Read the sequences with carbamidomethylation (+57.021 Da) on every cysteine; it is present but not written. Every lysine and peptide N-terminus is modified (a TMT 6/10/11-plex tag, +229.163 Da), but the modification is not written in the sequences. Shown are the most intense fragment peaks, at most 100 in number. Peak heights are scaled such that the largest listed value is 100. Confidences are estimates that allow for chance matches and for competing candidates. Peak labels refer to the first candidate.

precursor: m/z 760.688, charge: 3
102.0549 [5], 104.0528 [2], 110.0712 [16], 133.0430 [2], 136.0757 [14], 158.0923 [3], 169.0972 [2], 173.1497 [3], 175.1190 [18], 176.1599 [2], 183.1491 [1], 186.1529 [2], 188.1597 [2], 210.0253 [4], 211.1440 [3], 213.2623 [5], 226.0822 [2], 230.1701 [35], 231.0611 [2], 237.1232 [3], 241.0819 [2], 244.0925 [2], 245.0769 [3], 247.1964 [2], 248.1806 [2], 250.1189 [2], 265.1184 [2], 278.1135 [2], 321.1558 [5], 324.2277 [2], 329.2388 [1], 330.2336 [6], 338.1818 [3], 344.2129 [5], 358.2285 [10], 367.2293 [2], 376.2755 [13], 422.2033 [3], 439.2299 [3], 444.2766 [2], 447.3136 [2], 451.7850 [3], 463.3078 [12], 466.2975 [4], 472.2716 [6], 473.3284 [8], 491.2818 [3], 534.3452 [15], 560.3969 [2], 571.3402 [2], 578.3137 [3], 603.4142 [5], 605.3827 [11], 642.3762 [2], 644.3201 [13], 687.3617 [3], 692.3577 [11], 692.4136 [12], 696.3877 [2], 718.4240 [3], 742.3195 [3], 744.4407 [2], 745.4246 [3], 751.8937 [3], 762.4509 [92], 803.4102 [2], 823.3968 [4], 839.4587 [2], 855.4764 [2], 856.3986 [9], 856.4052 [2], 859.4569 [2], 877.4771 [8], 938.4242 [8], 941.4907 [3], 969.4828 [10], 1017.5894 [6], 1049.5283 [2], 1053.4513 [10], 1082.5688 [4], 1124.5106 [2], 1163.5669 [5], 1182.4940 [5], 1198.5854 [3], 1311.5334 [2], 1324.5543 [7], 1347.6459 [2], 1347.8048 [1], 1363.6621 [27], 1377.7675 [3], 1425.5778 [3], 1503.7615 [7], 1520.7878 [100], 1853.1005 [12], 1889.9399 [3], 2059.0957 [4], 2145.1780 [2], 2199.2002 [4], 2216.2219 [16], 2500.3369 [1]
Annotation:
376.2755: y1
463.3078: y2
534.3452: y3
605.3827: y4
692.4136: y5
855.4764: y6
344.2129: b1
491.2818: b2
578.3137: b3
692.3577: b4
823.3968: b5
938.4242: b6
1053.4513: b7
1182.4940: b8
1311.5334: b9
1425.5778: b10
102.0549: E immonium
104.0528: M immonium
136.0757: Y immonium
230.1701: whole tag
Best hit: NFSNMDDEENYSAASK
Conf.: secure
Modified residues: only the fixed ones | Matched intensity: 25% | Cleavages seen: 15 of 15 | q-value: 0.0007 | Measured neutral mass: 2279.042 Da

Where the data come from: The analysed material came from Homo sapiens. Recorded for this sample: material: esophageal biopsy; multiplexed: Barrett's esophagus, paired adjacent normal and non-Barrett's control biopsies. Proteins were subjected to digestion with trypsin. Spectrometer: Q Exactive HF-X. The peak lists were processed by MaxQuant, which moves fragments of known charge to their 1+ m/z.